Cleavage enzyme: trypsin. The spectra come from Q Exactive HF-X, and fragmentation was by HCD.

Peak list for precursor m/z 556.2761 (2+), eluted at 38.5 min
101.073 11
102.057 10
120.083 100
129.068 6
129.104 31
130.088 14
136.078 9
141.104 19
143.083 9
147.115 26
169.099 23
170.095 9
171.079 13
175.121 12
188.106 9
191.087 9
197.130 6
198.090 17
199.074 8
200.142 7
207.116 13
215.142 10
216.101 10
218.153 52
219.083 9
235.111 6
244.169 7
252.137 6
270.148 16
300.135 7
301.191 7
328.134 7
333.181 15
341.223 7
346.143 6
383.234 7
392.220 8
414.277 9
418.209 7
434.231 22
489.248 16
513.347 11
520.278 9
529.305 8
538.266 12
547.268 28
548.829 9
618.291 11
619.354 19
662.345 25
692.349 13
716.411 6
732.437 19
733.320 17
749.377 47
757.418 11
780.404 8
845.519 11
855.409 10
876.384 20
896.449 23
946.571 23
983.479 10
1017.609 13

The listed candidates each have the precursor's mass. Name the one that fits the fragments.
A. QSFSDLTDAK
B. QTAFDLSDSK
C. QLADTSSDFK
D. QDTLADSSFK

QSFSDLTDAK, option A. b and y ions matched in the spectrum: 9 for A, 2 for B, 2 for C and 2 for D.

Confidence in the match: very strong, 99%
Fragment ions:
101.073  a1
120.083  imm. F
129.104  y1-H2O
130.088  y1-NH3
147.115  y1
188.106  a2
197.130  int(LT-H2O)
198.090  b2-H2O
199.074  b2-NH3
200.142  y2-H2O
207.116  int(SF-CO)
215.142  int(LT)
216.101  b2
218.153  y2
235.111  int(SF)
333.181  y3
346.143  b3-NH3
434.231  y4
529.305  y5-H2O
547.268  precursor-H2O^2+
662.345  y6
749.377  y7
876.384  b8-H2O
896.449  y8
983.479  y9